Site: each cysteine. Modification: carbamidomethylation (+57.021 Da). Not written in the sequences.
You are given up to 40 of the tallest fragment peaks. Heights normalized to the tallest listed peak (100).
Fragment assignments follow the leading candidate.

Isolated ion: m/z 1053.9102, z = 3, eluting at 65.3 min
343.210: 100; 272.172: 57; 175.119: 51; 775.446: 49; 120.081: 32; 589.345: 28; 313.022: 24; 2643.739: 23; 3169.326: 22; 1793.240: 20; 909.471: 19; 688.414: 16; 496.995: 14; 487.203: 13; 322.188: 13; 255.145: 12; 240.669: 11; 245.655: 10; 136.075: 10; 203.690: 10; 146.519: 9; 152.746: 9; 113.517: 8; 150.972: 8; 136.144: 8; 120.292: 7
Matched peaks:
- y1, 175.12
- y2, 272.17
- y3, 343.21
- y5, 589.35
- y6, 688.41
- y7, 775.45
- y2-NH3, 255.15
- Imm-F, 120.08
- Imm-Y, 136.08
Rank 1: TRIIYFDQILVNVGNFFTLESVFVAPR via the M+1 peak [0.90]
Modifications: none; Elemental formula: C150H228N36O39; Theoretical neutral mass: 3157.6964 Da; Intensity explained: 61%; Cleavages seen: 6 of 26; From protein: Cerebellin-4 (CBLN4, Q9NTU7); Location: 90-116; Observed mass: 3158.709 Da (M+1 peak); Order not shown by the fragments: T1-E20, F23-V24

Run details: Sample from Homo sapiens. The peptides result from digestion with trypsin. The spectra were recorded with HCD fragmentation.